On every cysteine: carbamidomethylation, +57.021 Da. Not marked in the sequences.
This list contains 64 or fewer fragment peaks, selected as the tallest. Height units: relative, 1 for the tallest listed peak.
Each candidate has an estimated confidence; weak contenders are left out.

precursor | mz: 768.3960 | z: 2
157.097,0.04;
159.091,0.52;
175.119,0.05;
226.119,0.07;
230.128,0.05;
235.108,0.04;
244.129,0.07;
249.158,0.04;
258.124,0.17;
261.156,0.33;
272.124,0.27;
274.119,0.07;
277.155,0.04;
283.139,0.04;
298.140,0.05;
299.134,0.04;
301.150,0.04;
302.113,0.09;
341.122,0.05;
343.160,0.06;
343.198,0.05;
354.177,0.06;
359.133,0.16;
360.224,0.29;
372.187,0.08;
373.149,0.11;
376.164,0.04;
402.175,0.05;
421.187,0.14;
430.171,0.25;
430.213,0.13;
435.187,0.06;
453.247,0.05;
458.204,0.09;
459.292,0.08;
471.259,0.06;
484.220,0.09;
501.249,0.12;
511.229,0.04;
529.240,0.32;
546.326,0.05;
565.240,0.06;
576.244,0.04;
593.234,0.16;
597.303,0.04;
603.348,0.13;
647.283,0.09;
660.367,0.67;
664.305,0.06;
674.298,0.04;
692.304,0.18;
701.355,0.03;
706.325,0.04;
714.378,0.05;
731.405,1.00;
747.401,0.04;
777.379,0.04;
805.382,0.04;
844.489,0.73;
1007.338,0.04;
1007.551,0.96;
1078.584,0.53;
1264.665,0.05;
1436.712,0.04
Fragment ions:
157.097 b2
159.091 imm. W
230.128 int(WA-CO)
235.108 int(AY)
244.129 a3
249.158 int(YI-CO)
258.124 int(WA)
261.156 y2
272.124 b3
274.119 int(DW-CO)
277.155 int(YI)
301.150 int(GGSV)
302.113 int(DW)
343.198 y3-NH3
359.133 int(GDW)
360.224 y3
373.149 int(DWA)
421.187 int(WAY)
430.171 int(GDWA)
458.204 b4
459.292 y4
501.249 a5
511.229 b5-H2O
529.240 b5
546.326 y5
603.348 y6
660.367 y7
664.305 a6
674.298 b6-H2O
692.304 b6
714.378 y8-NH3
731.405 y8
805.382 b7
844.489 y9
1007.551 y10
1078.584 y11
1264.665 y12
1436.712 y14
What it could be:
1. VGDWAYIAGGSVVNK (firm)
Modified residues: none
Calculated mass: 1534.7780 Da
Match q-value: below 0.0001
Protein's organism: Aquifex aeolicus
Neutral mass: 1534.777 Da
Residues whose order the peaks leave open: N14-K15

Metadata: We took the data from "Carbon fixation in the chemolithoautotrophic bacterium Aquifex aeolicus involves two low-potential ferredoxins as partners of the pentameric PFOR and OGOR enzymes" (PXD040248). The sample analysed here came from Aquifex aeolicus. Experimental condition: strain: VF5; material: cells; medium: SME mineral medium with H2/CO2 and thiosulfate; time: late exponential phase; extract: soluble fraction. Proteins were cut into peptides with trypsin. Spectra were acquired by HCD fragmentation; the instrument was Q Exactive.